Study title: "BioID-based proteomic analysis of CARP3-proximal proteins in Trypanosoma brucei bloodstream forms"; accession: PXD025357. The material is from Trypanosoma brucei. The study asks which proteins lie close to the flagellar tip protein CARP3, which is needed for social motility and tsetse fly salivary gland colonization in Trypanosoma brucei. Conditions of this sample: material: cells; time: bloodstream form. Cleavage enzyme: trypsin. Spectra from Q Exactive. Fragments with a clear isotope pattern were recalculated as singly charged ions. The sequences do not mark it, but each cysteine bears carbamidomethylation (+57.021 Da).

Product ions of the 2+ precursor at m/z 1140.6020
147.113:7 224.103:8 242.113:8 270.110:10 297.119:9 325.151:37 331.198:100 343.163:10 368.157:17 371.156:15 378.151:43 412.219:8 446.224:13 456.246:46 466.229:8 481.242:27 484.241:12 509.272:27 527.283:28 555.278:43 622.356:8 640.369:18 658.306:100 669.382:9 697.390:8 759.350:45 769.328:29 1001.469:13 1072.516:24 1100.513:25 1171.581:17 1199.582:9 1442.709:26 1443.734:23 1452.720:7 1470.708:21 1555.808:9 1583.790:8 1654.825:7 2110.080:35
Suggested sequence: VAPGSTIALGT[Formyl]LVAEITPDDPSK
Reliability: 0.85
Alternative assignments: n/a
Chemical formula: C100H166N24O36 | Organism: Trypanosoma brucei | Neutral mass: 2279.189 Da | Order not shown by the fragments: V1-A2, P3-S5, T6-I7, G10-L12, E15-I16, P18-D19, P21-S22
Interpreted peaks: 331.20 -> y3, 658.31 -> y6, 456.25 -> int(PGSTI), 759.35 -> y7, 2110.08 -> y21, 527.28 -> int(PGSTIA), 1072.52 -> y10, 1470.71 -> y14, 1171.58 -> y11, 446.22 -> y4, 1001.47 -> y9, 343.16 -> int(PGST), 1583.79 -> y15, 242.11 -> int(PGS), 224.10 -> int(PGS-H2O), 412.22 -> b5, 697.39 -> b8, 147.11 -> y1, 1452.72 -> y14-H2O, 1654.83 -> y16